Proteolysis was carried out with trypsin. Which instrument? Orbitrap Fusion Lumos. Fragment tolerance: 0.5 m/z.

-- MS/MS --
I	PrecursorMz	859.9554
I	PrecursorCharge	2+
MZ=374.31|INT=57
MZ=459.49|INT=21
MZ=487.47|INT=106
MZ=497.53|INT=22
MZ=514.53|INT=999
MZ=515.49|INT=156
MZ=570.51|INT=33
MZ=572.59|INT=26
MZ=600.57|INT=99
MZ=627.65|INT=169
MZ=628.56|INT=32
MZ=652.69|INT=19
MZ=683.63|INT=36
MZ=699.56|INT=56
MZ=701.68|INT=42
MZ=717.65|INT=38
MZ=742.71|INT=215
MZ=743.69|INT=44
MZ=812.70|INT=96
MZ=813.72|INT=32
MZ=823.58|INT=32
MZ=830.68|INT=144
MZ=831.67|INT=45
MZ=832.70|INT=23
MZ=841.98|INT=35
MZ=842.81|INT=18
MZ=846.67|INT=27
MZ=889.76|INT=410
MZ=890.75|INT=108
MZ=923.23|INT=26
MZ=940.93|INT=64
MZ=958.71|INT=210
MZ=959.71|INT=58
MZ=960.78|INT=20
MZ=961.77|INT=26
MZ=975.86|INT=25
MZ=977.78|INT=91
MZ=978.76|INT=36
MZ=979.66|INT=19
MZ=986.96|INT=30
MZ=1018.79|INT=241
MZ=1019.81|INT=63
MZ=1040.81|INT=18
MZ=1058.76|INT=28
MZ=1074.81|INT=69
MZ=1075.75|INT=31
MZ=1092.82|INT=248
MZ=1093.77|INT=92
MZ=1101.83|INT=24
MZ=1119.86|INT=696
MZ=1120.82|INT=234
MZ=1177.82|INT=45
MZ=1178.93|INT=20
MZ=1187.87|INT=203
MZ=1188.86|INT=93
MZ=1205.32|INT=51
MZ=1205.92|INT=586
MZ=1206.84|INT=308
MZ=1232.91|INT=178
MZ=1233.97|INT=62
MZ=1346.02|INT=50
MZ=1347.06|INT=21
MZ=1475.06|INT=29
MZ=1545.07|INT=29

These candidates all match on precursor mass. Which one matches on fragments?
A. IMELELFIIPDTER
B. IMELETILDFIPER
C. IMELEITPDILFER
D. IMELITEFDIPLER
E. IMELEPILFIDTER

Selected: D, IMELITEFDIPLER. For the b and y ions, the match counts are 6 for A, 12 for B, 8 for C, 18 for D and 6 for E.

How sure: confident
Peak assignments: 374.31 b3 | 459.49 a4 | 487.47 b4 | 497.53 y4-NH3 | 514.53 y4 | 515.49 y4 M+1 | 572.59 a5 | 600.57 b5 | 627.65 y5 | 628.56 y5 M+1 | 683.63 b6-H2O | 701.68 b6 | 742.71 y6 | 743.69 y6 M+1 | 812.70 b7-H2O | 813.72 b7-H2O M+1 | 830.68 b7 | 831.67 b7 M+1 | 889.76 y7 | 890.75 y7 M+1 | 977.78 b8 | 978.76 b8 M+1 | 1018.79 y8 | 1019.81 y8 M+1 | 1074.81 b9-H2O | 1075.75 b9-H2O M+1 | 1092.82 b9 | 1093.77 b9 M+1 | 1101.83 y9-H2O | 1119.86 y9 | 1120.82 y9 M+1 | 1187.87 b10-H2O | 1188.86 b10-H2O M+1 | 1205.92 b10 | 1206.84 b10 M+1 | 1232.91 y10 | 1233.97 y10 M+1 | 1346.02 y11 | 1347.06 y11 M+1 | 1475.06 y12 | 1545.07 b13